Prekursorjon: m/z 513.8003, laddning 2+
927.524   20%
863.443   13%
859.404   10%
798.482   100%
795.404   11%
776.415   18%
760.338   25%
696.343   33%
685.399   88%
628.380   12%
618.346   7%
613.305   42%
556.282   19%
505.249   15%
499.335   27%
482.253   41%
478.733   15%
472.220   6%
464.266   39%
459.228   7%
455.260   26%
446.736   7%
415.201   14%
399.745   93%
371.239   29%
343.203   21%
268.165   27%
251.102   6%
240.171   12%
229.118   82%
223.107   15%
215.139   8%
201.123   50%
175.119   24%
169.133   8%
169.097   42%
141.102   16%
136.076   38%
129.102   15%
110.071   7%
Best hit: VELGEKPVR (almost certain)
Precursor error: -0.9 ppm
Share of listed intensity explained: 56%
Bonds covered: 7 of 8
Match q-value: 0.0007
Species: Rattus norvegicus
Precursor neutral mass: 1025.586 Da
Residues the ladder does not order: P7-V8
Fragment matches: y1 = 175.12, y3 = 371.24, y4 = 499.34, y5 = 628.38, y6 = 685.40, y6 2+ = 343.20, y7 = 798.48, y7 2+ = 399.75, y8 = 927.52, y8 2+ = 464.27, b2 = 229.12, y8-H2O 2+ = 455.26, a2 = 201.12

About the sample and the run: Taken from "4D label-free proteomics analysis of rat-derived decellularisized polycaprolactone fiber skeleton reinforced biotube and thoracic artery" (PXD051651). The sample comes from Rattus norvegicus. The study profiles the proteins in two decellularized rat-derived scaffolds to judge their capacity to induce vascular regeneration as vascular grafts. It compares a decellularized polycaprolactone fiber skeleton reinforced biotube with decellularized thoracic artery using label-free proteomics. The sample: material: decellularized polycaprolactone fiber reinforced biotube. The digesting enzyme was trypsin. Peptides were fragmented with HCD and the spectra were recorded on Orbitrap Fusion.